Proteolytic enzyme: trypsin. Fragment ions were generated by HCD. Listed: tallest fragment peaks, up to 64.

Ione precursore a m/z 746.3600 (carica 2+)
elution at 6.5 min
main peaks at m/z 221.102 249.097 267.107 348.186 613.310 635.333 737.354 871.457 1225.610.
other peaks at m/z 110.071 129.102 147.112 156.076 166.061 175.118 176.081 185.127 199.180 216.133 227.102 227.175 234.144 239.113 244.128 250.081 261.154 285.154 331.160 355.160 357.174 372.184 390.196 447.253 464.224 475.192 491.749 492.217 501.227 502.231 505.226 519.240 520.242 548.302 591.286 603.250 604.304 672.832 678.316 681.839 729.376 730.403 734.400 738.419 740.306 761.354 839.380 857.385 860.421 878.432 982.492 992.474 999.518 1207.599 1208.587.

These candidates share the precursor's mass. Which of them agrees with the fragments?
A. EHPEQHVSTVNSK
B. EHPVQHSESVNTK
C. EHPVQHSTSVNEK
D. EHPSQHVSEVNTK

A fits best.

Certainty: confident
Peak assignments:
| m/z | ion |
|---|---|
| 147.11 | y1 |
| 234.14 | y2 |
| 348.19 | y3 |
| 447.25 | y4 |
| 548.30 | y5 |
| 635.33 | y6 |
| 734.40 | y7 |
| 871.46 | y8 |
| 999.52 | y9 |
| 1225.61 | y11 |
| 613.31 | y11++ |
| 681.84 | y12++ |
| 267.11 | b2 |
| 857.39 | b7 |
| 129.10 | y1-H2O |
| 216.13 | y2-H2O |
| 331.16 | y3-NH3 |
| 982.49 | y9-NH3 |
| 491.75 | y9-NH3++ |
| 1207.60 | y11-H2O |
| 1208.59 | y11-NH3 |
| 604.30 | y11-H2O++ |
| 672.83 | y12-H2O++ |
| 249.10 | b2-H2O |
| 475.19 | b4-H2O |
| 603.25 | b5-H2O |
| 740.31 | b6-H2O |
| 839.38 | b7-H2O |
| 239.11 | a2 |
| 737.35 | parent-H2O++ |
| 227.10 | int PE |
| 355.16 | int PEQ |
| 492.22 | int HPEQ |
| 591.29 | int PEQHV |
| 678.32 | int PEQHVS |
| 110.07 | imm. H |